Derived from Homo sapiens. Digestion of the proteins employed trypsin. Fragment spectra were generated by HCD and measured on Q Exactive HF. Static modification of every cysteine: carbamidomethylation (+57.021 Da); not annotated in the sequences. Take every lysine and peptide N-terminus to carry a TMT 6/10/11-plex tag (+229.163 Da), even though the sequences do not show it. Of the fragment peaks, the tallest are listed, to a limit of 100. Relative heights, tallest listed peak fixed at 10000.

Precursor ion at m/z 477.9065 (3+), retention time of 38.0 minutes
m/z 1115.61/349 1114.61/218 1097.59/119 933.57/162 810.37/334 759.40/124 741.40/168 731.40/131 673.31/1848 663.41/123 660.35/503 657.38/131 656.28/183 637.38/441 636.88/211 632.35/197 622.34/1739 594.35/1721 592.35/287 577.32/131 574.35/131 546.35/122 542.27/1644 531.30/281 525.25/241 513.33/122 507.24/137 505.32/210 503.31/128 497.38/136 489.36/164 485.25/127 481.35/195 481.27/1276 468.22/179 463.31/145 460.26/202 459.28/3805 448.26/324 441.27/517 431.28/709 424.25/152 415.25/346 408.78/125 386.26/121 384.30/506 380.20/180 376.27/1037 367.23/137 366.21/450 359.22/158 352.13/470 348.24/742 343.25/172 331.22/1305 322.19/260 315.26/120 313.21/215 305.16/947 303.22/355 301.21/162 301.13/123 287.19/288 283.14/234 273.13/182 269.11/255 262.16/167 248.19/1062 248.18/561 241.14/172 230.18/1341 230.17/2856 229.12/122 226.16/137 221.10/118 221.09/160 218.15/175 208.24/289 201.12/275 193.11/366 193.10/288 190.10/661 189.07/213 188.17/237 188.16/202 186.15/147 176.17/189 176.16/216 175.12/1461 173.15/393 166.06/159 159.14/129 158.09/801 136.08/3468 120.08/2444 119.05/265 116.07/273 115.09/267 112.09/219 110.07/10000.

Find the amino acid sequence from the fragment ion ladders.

Since the precursor at m/z 477.9065 has charge 3+, its neutral mass is 1430.698 Da.

y series, read from the C-terminus, starting from water plus a proton (19.018):
y1 175.12: +156.10 = R
y2 322.19: +147.07 = F
y3 485.25: +163.06 = Y
y4 542.27: +57.02 = G
y5 673.31: +131.04 = M
y6 810.37: +137.06 = H
Intact peptide (MH+) less the final y ion: 621.33 = residues left unassigned

b series, read from the N-terminus, starting from a proton (1.007):
b1 331.22: +330.21 = T with the terminal +229.16
b2 459.28: +128.06 = Q
b3 622.34: +163.06 = Y
b4 759.40: +137.06 = H

Matched to TQYHMGYFR, 1430.697 Da calc.

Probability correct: 99%
Interpreted peaks: imm. H (110.07), b_2 (459.28), imm. Y (136.08), whole tag (230.17), imm. F (120.08), y_5 (673.31), b_3 (622.34), a_3 (594.35), y_4 (542.27), y_1 (175.12), b_1 (331.22), y_2-NH3 (305.16), y_1-NH3 (158.09), a_2 (431.28), b_2-H2O (441.27), int MGY (352.13), a_1 (303.22), y_6 (810.37), int GY-CO (193.10), y_2 (322.19), int HM (269.11), y_4-NH3 (525.25), imm. R-NH3 (112.09), int MG (189.07), y_5-NH3 (656.28), int YH-CO (273.13), b_4^2 (380.20), y_3-NH3 (468.22), int GY (221.09), a_4 (731.40), y_3 (485.25), b_4 (759.40), int YH (301.13)